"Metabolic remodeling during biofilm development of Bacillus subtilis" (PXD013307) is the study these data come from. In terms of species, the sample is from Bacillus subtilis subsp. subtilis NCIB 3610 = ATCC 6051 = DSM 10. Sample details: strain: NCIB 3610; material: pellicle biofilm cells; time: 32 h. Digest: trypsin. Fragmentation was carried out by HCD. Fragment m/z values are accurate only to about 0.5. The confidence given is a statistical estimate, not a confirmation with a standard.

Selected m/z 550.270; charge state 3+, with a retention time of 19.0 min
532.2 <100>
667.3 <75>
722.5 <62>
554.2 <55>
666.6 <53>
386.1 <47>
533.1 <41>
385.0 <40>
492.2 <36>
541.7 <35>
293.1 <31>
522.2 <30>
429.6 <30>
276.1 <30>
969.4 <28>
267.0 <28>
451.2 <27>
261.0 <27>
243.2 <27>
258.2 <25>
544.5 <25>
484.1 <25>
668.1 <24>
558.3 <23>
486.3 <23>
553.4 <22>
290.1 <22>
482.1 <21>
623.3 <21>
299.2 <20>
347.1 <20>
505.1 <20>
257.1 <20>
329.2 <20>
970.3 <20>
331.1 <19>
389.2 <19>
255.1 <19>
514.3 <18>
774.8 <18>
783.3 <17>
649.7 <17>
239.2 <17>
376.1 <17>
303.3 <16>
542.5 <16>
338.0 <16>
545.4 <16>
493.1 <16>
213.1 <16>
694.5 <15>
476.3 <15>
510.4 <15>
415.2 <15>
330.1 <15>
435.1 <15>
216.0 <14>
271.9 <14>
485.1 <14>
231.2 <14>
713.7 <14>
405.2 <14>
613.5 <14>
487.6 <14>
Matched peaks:
347.1  y3 +EAK
484.1  y4 +H
783.3  y7 +DAI
969.4  y9 +SV
554.2  y10++ +H
667.3  y12++ +PE
970.3  y9 M+1
Top hit: TSQPEHSVDAIHEAK
Confidence in the match: 99%
Other possibilities: none in contention
Modifications: none; Elemental formula: C69H109N21O26; Theoretical neutral mass: 1647.7853 Da; Share of listed intensity explained: 15%; Bonds covered: 6 of 14; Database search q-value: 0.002; Taxon: Bacillus subtilis; Observed mass: 1647.788 Da; Order not shown by the fragments: T1-Q3, P4-E5, S7-V8, D9-I11, E13-K15